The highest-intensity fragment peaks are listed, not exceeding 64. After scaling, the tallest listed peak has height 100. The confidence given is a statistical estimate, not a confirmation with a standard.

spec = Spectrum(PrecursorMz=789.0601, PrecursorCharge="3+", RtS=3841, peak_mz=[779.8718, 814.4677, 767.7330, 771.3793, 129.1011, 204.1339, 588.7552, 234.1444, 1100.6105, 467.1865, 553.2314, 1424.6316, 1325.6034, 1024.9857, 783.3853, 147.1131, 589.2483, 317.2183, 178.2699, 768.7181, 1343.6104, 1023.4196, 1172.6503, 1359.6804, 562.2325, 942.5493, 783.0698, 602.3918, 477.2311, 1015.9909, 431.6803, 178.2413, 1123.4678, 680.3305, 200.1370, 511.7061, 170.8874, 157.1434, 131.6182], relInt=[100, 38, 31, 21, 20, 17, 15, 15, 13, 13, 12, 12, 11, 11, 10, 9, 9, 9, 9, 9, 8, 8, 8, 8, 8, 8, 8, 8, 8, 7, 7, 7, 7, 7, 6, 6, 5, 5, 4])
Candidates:
  RDDSM[Oxidation]ATSAATAASAKPDALTIGK, very likely
Theoretical neutral mass: 2364.1591 Da
Observed mass: 2364.158 Da
Residues the ladder does not order: R1-A10, S14-A15, P17-D18, A19-T21
Peaks accounted for: 814.4677 = y8, 129.1011 = y1-H2O, 204.1339 = y2, 588.7552 = b12-H2O²⁺, 1100.6105 = y11, 467.1865 = b9-H2O²⁺, 553.2314 = b11-H2O²⁺, 1024.9857 = b21²⁺, 783.3853 = p-NH3³⁺, 147.1131 = y1, 589.2483 = b12-NH3²⁺, 317.2183 = y3, 562.2325 = b11²⁺, 942.5493 = y9, 783.0698 = p-H2O³⁺, 602.3918 = y6, 1015.9909 = b21-H2O²⁺, 1123.4678 = b11, 511.7061 = b10²⁺

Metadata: Sample conditions: organism: Saccharomyces cerevisiae. Enzymatic digestion was performed using trypsin. Which fragmentation method? HCD.